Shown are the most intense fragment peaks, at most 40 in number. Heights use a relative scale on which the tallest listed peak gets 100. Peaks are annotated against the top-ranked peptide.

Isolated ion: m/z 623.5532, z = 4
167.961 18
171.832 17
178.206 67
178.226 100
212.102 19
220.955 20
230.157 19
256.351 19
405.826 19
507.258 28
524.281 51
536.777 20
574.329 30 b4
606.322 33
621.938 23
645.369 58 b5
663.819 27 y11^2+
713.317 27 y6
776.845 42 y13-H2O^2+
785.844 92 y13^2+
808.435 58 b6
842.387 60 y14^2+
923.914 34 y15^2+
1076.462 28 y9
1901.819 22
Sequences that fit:
#1 K(+114.04)LAFAYLEDLHSEFDEQHGK (0.90)
PTMs: a diglycine remnant of ubiquitin on K1; Precursor error: +0.9 ppm

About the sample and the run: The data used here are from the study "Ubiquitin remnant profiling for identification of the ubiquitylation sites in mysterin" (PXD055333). The analysed material came from Homo sapiens. Experimental condition: strain: HEK293T; material: cells; genotype: mysterin ATPase mutant (K2426A/K2775A) overexpression; extract: K-ε-GG ubiquitin remnant peptide enrichment. Cleaved with trypsin. MS/MS on Orbitrap Fusion Lumos, fragmentation by HCD.